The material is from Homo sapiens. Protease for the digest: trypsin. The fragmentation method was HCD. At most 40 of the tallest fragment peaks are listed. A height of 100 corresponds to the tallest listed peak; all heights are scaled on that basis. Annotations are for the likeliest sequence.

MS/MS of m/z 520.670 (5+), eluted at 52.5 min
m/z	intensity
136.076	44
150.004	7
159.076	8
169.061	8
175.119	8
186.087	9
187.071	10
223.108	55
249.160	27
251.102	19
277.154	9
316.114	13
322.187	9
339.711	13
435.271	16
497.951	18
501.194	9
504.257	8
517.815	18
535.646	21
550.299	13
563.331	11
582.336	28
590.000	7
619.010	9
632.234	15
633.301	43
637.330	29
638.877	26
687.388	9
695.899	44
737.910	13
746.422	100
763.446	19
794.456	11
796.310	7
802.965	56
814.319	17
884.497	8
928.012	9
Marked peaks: y1 +R = 175.119, y5++ = 339.711, y8++ +VKE = 517.815, y9++ +E = 582.336, y10++ +L = 638.877, y11++ +N = 695.899, y12++ +T = 746.422, y12+++ = 497.951, y13++ +L = 802.965, y13+++ = 535.646, y14++ +Y = 884.497, y14+++ = 590.000, y15++ +S = 928.012, y15+++ = 619.010, b2 +GQ = 186.087, b5 +DAE = 501.194, b6 +M = 632.234, y11-NH3++ = 687.388, y12-NH3++ = 737.910, y13-NH3++ = 794.456, b2-NH3 = 169.061, internal DA-CO = 159.076, internal DA = 187.071, internal SY-CO = 223.108, internal YL-CO = 249.160, internal SY = 251.102, internal YL = 277.154, internal DAE = 316.114, Imm-Y = 136.076
Suggested sequence: GQDAEMLSYLTNLEVKELRHPR, firm, 99%
PTMs: none
Calculated mass: 2598.3224 Da
From protein: Testis-specific Y-encoded-like protein 6 (TSPYL6, Q8N831)
Position in protein: 268-289
Order taken from the database: G1-Q2, D3-E5, V15-E17, L18-P21